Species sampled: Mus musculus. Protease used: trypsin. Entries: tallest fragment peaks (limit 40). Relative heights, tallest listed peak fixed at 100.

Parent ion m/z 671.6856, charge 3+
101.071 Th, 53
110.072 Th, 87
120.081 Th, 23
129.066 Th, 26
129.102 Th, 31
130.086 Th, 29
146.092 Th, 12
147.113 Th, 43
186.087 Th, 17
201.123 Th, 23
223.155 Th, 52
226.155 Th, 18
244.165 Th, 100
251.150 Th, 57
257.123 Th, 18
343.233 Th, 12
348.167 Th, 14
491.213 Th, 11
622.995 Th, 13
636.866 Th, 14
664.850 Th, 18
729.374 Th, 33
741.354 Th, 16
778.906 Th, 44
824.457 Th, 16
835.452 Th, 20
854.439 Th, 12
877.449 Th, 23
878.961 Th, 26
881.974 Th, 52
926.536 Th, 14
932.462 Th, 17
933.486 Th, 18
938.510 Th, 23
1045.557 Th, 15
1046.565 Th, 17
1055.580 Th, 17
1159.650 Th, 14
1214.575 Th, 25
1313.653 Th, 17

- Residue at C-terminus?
  Residue: lysine (K).

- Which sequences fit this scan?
  AGQSLVEC[+57.0215]LEQALRDVPK (confidence 99%)

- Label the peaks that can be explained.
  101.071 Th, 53 [a2]
110.072 Th, 87 [?]
120.081 Th, 23 [?]
129.066 Th, 26 [b2]
129.102 Th, 31 [y1-H2O]
130.086 Th, 29 [y1-NH3]
146.092 Th, 12 [?]
147.113 Th, 43 [y1]
186.087 Th, 17 [int(GQ)]
201.123 Th, 23 [int(SL)]
223.155 Th, 52 [?]
226.155 Th, 18 [y2-H2O]
244.165 Th, 100 [y2]
251.150 Th, 57 [?]
257.123 Th, 18 [b3]
343.233 Th, 12 [y3]
348.167 Th, 14 [?]
491.213 Th, 11 [?]
622.995 Th, 13 [?]
636.866 Th, 14 [?]
664.850 Th, 18 [y11++]
729.374 Th, 33 [y12++]
741.354 Th, 16 [?]
778.906 Th, 44 [y13++]
824.457 Th, 16 [?]
835.452 Th, 20 [y14++]
854.439 Th, 12 [?]
877.449 Th, 23 [?]
878.961 Th, 26 [y15++]
881.974 Th, 52 [?]
926.536 Th, 14 [y8]
932.462 Th, 17 [?]
933.486 Th, 18 [?]
938.510 Th, 23 [?]
1045.557 Th, 15 [?]
1046.565 Th, 17 [?]
1055.580 Th, 17 [y9]
1159.650 Th, 14 [?]
1214.575 Th, 25 [?]
1313.653 Th, 17 [?]

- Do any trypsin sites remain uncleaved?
  1 missed: after R14.